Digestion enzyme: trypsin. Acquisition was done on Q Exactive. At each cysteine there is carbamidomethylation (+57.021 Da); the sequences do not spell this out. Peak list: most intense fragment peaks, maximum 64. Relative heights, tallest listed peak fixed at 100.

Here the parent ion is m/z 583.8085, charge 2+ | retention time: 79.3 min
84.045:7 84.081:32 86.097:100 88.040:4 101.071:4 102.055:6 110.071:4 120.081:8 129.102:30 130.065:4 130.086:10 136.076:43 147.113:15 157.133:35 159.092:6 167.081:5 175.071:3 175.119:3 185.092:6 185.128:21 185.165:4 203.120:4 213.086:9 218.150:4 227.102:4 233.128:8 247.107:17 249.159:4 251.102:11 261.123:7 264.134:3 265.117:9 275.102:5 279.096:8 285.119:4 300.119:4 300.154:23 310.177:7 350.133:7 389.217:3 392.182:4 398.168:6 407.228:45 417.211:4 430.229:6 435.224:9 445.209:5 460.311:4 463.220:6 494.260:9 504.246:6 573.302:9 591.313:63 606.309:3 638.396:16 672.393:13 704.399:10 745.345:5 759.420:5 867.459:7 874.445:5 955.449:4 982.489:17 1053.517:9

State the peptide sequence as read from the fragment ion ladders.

The precursor is at m/z 583.8085, its charge is 2+, and its neutral mass is 1165.602 Da.

In the y series, reading runs from the C-terminus and begins at water plus a proton (19.018):
y1 147.113: +128.095 = K
y2 310.177: +163.064 = Y
y3 407.228: +97.051 = P
y4 494.260: +87.032 = S
y5 591.313: +97.053 = P
y6 704.399: +113.086 = L/I
y7 867.459: +163.060 = Y
y8 982.489: +115.030 = D
y9 1053.517: +71.028 = A
Delta (MH+ - last y): 113.09 = L/I

b series, N-terminal residue first, counted from a proton (1.007):
b2 185.128: +184.121 = a mass that would fit A + L/I
b3 300.154: +115.026 = D
b4 463.220: +163.066 = Y

The spectrum is assigned to LADYIPSPYK, calculated mass 1165.602 Da. The mass differences alone cannot distinguish L from I.

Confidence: very high
Explained peaks:
84.081 K-NH3 immonium
86.097 L/I immonium
88.040 D immonium
129.102 y1-H2O
130.086 y1-NH3
136.076 Y immonium
147.113 y1
157.133 a2
167.081 PS-H2O internal
185.092 PS internal
185.128 b2
233.128 PY-CO internal
251.102 DY-CO internal
261.123 PY internal
279.096 DY internal
300.154 b3
310.177 y2
350.133 ADY internal
389.217 y3-H2O
392.182 DYI internal
407.228 y3
435.224 a4
445.209 b4-H2O
463.220 b4
494.260 y4
573.302 y5-H2O
591.313 y5
704.399 y6
867.459 y7
982.489 y8
1053.517 y9